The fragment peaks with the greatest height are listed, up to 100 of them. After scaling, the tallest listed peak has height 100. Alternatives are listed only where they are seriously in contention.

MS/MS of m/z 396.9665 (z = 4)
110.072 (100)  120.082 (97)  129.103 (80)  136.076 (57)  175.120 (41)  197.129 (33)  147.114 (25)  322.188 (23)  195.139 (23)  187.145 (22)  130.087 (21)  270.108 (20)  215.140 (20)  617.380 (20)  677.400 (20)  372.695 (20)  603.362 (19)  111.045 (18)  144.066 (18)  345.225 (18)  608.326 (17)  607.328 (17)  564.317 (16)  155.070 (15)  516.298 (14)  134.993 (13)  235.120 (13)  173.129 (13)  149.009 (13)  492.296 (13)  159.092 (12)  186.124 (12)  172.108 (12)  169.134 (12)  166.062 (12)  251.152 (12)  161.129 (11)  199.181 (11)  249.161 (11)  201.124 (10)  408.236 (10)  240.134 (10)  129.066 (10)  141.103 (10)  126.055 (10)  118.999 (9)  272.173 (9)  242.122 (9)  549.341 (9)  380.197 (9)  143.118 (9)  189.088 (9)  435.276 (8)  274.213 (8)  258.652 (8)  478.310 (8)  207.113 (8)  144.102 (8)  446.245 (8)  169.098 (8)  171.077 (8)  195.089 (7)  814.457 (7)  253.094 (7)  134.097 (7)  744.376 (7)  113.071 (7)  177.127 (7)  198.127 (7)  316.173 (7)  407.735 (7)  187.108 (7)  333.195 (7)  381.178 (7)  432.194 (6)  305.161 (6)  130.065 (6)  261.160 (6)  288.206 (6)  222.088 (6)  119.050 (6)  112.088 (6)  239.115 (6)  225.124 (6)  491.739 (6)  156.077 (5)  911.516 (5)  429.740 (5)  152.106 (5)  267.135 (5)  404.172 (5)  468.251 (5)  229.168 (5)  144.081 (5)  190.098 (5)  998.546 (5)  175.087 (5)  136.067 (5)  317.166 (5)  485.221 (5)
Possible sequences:
1) DTIEKSPHLEIFR (99%)
Modified residues: none; Intensity explained: 26%; Cleavages seen: 8 of 12; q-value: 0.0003; Species: Kuenenia stuttgartiensis; Precursor neutral mass: 1583.837 Da; Residues whose order the peaks leave open: D1-K5
Fragment ions: 110.072 is H immonium, 112.088 is R-NH3 immonium, 120.082 is F immonium, 175.120 is y1+, 189.088 is a2+, 305.161 is y2-NH3+, 322.188 is y2+, 380.197 is internal HLE, 407.735 is y6++, 435.276 is y3+, 564.317 is y4+, 677.400 is y5+, 814.457 is y6+, 911.516 is y7+, 998.546 is y8+

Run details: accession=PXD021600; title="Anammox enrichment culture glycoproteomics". Species listed for the study: Candidatus Kuenenia stuttgartensis and Candidatus Brocadia sapporoensis. The study characterises the surface-layer protein glycosylation of anammox bacteria, mainly Ca. Kuenenia stuttgartiensis, using a new untargeted glycoproteomics approach that bins glycan masses from high-resolution shotgun proteomics data. Enrichment culture biomass and a gel-isolated putative surface-layer protein of Ca. Brocadia sapporoensis were analysed. Conditions of this sample: material: enrichment culture biomass. Proteins were digested with trypsin. Fragmentation: HCD; instrument: Q Exactive.